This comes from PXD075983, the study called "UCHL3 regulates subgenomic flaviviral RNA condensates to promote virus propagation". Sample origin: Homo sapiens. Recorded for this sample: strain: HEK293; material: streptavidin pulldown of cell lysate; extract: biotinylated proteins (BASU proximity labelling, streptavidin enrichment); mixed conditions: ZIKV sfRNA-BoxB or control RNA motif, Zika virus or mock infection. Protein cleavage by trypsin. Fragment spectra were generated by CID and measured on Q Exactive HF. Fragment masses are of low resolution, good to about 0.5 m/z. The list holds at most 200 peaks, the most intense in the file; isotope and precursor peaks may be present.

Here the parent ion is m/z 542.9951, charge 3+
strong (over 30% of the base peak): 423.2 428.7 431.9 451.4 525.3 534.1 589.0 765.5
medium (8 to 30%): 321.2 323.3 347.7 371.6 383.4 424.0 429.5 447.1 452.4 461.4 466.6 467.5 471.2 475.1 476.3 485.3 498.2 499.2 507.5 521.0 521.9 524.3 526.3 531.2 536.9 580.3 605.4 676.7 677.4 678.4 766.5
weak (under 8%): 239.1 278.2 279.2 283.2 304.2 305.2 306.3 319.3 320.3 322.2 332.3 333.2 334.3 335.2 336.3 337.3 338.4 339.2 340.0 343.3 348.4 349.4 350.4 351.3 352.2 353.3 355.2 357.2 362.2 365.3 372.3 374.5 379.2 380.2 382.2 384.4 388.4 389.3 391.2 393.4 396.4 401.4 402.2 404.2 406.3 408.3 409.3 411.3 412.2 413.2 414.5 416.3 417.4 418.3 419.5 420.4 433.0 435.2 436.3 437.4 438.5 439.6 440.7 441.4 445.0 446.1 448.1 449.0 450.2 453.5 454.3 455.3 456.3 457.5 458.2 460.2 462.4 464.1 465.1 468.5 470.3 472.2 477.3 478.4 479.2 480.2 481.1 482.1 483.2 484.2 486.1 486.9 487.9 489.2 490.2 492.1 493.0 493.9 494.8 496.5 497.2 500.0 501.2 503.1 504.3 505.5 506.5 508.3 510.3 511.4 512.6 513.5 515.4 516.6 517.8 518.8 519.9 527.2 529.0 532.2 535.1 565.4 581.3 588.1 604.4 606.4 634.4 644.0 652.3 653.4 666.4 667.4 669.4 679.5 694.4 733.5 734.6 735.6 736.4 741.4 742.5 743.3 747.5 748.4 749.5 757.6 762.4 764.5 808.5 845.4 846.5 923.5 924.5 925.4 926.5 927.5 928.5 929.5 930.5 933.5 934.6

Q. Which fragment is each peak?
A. 451.4: y1, 580.3: y2, 694.4: y3, 347.7: y3^2, 475.1: y6^2, 605.4: y8^2, 418.3: b1, 565.4: b2, 678.4: b3, 933.5: b6, 467.5: b6^2, 524.3: b7^2, 589.0: b8^2, 383.4: y4^2 or b4^2, 431.9: y5^2 or b5^2, 765.5: y4 or b4, 452.4: y1 M+1, 581.3: y2 M+1, 679.5: b3 M+1, 934.6: b6 M+1

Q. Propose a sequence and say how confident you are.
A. (tmtpro)-LFISPANEK(tmtpro) [almost certain, 99%]

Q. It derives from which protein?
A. Coiled-coil domain-containing protein 174 (CCDC174, Q6PII3), residues 194 to 202.

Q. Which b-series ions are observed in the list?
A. b1, b2, b3, b6, b7 and b8.

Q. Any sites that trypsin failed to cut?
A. No site was missed.